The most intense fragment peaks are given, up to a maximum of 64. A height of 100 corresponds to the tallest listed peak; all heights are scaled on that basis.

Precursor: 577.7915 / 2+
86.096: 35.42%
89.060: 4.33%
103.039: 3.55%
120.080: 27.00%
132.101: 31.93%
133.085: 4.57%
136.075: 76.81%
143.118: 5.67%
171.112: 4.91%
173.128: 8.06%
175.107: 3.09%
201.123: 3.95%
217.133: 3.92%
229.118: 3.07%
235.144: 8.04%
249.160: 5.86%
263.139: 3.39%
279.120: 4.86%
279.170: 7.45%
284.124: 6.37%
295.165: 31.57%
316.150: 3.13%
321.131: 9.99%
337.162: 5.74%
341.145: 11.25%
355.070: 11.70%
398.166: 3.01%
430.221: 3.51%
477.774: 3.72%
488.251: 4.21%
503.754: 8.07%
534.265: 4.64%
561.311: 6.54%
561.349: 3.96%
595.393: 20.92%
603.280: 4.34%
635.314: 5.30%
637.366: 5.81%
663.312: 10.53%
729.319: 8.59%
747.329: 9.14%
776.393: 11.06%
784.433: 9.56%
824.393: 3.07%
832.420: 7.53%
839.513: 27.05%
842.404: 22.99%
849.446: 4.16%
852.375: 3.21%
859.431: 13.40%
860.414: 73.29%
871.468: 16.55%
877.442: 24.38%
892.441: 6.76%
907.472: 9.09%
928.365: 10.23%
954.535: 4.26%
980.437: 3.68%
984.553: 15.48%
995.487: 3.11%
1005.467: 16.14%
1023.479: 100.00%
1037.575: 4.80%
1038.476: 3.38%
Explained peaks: 132.101 [y1 +I], 295.165 [y2 +Y], 892.441 [y9], 263.139 [b2 +YV], 488.251 [b5 +GPA], 603.280 [b6 +D], 747.329 [b8 +GS], 860.414 [b9 +L], 1023.479 [b10 +Y], 729.319 [b8-H2O], 842.404 [b9-H2O], 1005.467 [b10-H2O], 235.144 [a2], 832.420 [a9], 995.487 [a10], 173.128 [internal-SL-CO], 201.123 [internal-SL], 284.124 [internal-PAD], 341.145 [internal-GPAD], 86.096 [immonium L/I], 136.075 [immonium Y]
Putative peptide: YVGPADGSLYI
Confidence: confident
Modifications: none
Calculated monoisotopic mass: 1153.5655 Da
Intensity explained: 58%
Protein match: TM2 domain-containing protein 3 (TM2D3, Q9BRN9)
Precursor neutral mass: 1153.568 Da
Residues the ladder does not order: Y1-V2, G3-A5, G7-S8

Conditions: Sampled organism(s): Homo sapiens. The sample: run type: fraction series; strain: SK-N-MC expressing HLA-A*02:01; material: cells; health: Ewing sarcoma; treatment: untreated; extract: HLA class I peptides (bb7.2 immunoprecipitation); fraction: 4. No protease was added before measurement. The spectra were recorded on Orbitrap Fusion.